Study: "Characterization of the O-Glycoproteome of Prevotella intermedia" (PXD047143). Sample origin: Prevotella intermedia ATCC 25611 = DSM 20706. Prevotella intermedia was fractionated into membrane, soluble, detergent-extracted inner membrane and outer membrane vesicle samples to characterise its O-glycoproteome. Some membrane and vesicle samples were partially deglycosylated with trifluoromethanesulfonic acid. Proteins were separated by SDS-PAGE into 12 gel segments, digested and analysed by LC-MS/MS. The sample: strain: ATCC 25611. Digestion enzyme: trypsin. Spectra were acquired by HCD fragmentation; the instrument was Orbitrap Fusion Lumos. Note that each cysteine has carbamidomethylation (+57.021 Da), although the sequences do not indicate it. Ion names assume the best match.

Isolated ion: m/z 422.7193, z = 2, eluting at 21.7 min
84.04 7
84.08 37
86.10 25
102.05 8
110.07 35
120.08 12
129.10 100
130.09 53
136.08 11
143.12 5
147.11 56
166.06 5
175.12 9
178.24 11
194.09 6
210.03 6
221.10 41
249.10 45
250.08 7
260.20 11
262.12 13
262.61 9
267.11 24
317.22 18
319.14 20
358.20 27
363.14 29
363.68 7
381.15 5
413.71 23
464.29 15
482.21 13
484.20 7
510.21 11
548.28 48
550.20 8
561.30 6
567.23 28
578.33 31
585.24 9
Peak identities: y1 +K 147.11, y2 +L 260.20, y3 +G 317.22, y4 +F 464.29, y5 +N 578.33, y6^2 +H 358.20, b2 +EH 267.11, b3 +N 381.15, b5 +FG 585.24, y1-H2O 129.10, y1-NH3 130.09, y5-NH3 561.30, b2-H2O 249.10, b3-H2O 363.14, b4-H2O 510.21, b5-H2O 567.23, a1 102.05, prec-H2O^2 413.71, int(NF) 262.12, int(NFG) 319.14, Imm-E-H2O 84.04, Imm-K-NH3 84.08, Imm-L/I 86.10, Imm-H 110.07, Imm-F 120.08
Leading candidate: EHNFGLK - confident
Mass error: +0.2 ppm | Share of listed intensity explained: 77% | Bonds covered: 6 of 6 | Taxon: Prevotella intermedia | Stretches of unproven order: none